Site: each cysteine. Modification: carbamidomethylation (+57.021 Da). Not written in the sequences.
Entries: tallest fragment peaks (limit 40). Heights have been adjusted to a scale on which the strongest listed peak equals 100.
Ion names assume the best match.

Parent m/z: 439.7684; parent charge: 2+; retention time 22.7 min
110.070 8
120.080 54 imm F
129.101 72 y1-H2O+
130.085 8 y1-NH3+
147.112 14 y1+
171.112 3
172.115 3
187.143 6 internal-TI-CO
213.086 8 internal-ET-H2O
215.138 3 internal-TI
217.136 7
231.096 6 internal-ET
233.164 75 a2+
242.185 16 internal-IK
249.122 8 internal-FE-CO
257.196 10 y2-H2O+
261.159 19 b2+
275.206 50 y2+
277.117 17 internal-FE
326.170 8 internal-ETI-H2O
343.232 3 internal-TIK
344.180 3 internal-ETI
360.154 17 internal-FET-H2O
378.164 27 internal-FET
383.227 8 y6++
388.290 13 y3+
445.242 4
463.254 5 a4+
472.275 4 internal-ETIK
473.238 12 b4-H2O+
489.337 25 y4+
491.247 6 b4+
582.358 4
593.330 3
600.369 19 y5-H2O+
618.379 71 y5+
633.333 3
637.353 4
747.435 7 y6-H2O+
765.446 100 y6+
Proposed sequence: IFETIKK
Confidence: 75%
Also possible: LFETLKK (prob. 20%)
Mass alone cannot separate the I and L versions.
Precursor neutral mass: 877.522 Da

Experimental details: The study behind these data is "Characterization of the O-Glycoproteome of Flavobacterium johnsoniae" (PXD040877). Species sampled: Flavobacterium johnsoniae UW101. Sample conditions: strain: UW101; material: soluble fraction; extract: SDS-PAGE gel bands, trypsin digest. The peptides come from proteins digested with trypsin. Instrument | Orbitrap Fusion Lumos.